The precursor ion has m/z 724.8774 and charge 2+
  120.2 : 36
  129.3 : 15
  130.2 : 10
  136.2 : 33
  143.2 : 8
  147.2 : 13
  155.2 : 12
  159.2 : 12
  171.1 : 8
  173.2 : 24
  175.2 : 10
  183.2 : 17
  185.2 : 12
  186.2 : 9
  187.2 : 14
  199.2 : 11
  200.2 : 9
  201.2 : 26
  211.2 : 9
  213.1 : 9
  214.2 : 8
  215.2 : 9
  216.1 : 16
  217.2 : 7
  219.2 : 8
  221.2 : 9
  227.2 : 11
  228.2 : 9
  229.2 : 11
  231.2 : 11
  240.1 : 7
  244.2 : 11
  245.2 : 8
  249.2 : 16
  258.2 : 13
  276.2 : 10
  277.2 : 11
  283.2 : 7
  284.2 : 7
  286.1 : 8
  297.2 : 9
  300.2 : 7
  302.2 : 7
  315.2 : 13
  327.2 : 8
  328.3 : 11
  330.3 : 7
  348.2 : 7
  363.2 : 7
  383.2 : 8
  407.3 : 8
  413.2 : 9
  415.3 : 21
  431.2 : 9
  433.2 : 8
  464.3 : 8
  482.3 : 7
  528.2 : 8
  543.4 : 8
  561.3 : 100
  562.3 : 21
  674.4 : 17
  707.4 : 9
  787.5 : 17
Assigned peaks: imm(F) at 120.2 | y1 at 147.2 | a2 at 173.2 | b2-18 at 183.2 | b2 at 201.2 | y2-18 at 258.2 | y2 at 276.2 | b3-18 at 330.3 | b3 at 348.2 | y3 at 407.3 | b4-18 at 431.2 | y4 at 464.3 | y5 at 561.3 | y5 isotope at 562.3 | y6 at 674.4 | y7 at 787.5
Peptide: EAFTNVLLPGMEK (99%)
Mods: none | Error: +1.5 ppm | Share of listed intensity explained: 40% | Cleavages seen: 9 of 12 | From protein: Enhancer of mRNA-decapping protein 4 (413099, A0A7M7TFF5) | Location: 815-827 | Order taken from the database: E1-A2, T4-V6

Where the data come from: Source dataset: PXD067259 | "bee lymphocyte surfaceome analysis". In terms of species, the sample is from Apis mellifera. Conditions of this sample: material: hemocytes; extract: cell-surface tryptic shaving peptides. Proteolysis: trypsin. The instrument in this experiment was Orbitrap Exploris 240; ions were fragmented by HCD. Low-resolution MS/MS; allow 0.5 m/z on fragment masses.